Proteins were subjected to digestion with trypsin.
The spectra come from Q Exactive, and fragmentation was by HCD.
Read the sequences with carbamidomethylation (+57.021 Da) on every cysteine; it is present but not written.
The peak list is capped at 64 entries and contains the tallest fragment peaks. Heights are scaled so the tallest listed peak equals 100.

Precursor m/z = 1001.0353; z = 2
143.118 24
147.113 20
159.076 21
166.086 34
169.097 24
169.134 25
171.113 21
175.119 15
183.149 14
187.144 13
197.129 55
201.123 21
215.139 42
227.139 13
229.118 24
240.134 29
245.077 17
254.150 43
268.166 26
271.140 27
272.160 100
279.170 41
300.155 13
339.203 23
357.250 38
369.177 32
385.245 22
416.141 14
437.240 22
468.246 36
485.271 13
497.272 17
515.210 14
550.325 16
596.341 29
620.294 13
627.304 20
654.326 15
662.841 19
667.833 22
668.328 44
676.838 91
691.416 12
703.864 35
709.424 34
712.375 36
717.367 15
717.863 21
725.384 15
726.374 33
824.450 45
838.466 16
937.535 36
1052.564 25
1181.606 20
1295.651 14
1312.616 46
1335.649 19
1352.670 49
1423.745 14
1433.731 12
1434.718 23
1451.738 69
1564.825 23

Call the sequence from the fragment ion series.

Precursor m/z = 1001.0353, charge = 2+, neutral mass = 2000.056 Da.

y series, C-terminal residue first, counted from water plus a proton (19.018):
y1 166.086: +147.068 = F
y2 279.170: +113.084 = L/I
y4 437.240: +158.070 = a gap (could be A + S, or G + T, in either order)
y5 550.325: +113.085 = L/I
From the final y ion to the full peptide (MH+): 1450.74 = a gap (residues unknown)

Beginning at a proton (1.007), read the b ions from the N-terminus:
b2 197.129: +196.122 = a gap (could be P + V, in either order)
b3 268.166: +71.037 = A
b4 339.203: +71.037 = A
b5 468.246: +129.043 = E
b6 596.341: +128.095 = K
b7 709.424: +113.083 = L/I
b8 824.450: +115.026 = D
b9 937.535: +113.085 = L/I
b10 1052.564: +115.029 = D
b11 1181.606: +129.042 = E
b12 1295.651: +114.045 = N
b13 1352.670: +57.019 = G
b14 1451.738: +99.068 = V
b15 1564.825: +113.087 = L/I

From these steps alone: <gap 196.122>AAEKLDLDENGVL<gap 158.070>LF. Mass does not tell L from I, so L stands for either.

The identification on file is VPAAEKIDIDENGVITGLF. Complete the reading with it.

- VP: calculated 196.121, observed 196.122
- TG: calculated 158.069, observed 158.070
The whole peptide comes to 2000.047 Da, against 2000.056 measured.

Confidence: 99%
Fragment ions: {"internal ITG": 272.16, "b13^2": 676.84, "b14": 1451.74, "b2": 197.13, "b13": 1352.67, "b8": 824.45, "b13-17^2": 668.33, "internal ITG-18": 254.15, "internal IT": 215.14, "y2": 279.17, "b5": 468.25, "b9": 937.54, "y1": 166.09, "b7": 709.42, "b14^2": 726.37, "internal PAAE": 369.18, "internal PAA": 240.13, "b6": 596.34, "internal NGV": 271.14, "b3": 268.17, "b10": 1052.56, "a2": 169.13, "internal ID": 229.12, "internal PA": 169.10, "internal GL-28": 143.12, "b14-17": 1434.72, "b4": 339.20, "b15": 1564.83, "internal ITGL": 385.25, "b13-18^2": 667.83, "y4": 437.24, "b14-17^2": 717.86, "internal TG": 159.08, "internal GL": 171.11, "internal ID-28": 201.12, "b11": 1181.61, "b13-17": 1335.65, "internal PAAEK": 497.27, "internal DE": 245.08, "y5": 550.33, "b14-18^2": 717.37, "b12": 1295.65, "internal DENG": 416.14, "a14": 1423.75, "internal IT-28": 187.14, "b14-18": 1433.73, "b7-18": 691.42}